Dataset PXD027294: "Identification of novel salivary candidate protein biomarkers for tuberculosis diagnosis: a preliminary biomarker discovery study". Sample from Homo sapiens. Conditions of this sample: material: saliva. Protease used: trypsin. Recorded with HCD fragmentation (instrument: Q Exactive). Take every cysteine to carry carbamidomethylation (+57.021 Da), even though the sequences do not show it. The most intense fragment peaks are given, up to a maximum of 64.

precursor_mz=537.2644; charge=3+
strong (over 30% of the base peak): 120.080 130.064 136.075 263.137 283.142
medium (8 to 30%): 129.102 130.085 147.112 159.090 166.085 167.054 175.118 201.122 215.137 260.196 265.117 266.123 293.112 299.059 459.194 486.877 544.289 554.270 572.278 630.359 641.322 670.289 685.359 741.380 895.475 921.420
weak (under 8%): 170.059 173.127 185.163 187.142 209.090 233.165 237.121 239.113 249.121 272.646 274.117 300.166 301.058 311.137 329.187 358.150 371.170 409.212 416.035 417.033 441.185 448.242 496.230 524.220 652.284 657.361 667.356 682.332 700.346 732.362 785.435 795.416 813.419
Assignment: FYEFQHQPSWLK [80%]
Measured neutral mass: 1608.771 Da
Matched peaks: y1 (147.11), y2 (260.20), y5 (630.36), y7 (895.48), y7(2+) (448.24), b2 (311.14), y1-H2O (129.10), y1-NH3 (130.09), y10-H2O(2+) (641.32), a2 (283.14), int(PSW) (371.17), F immonium (120.08), Y immonium (136.08), W immonium (159.09)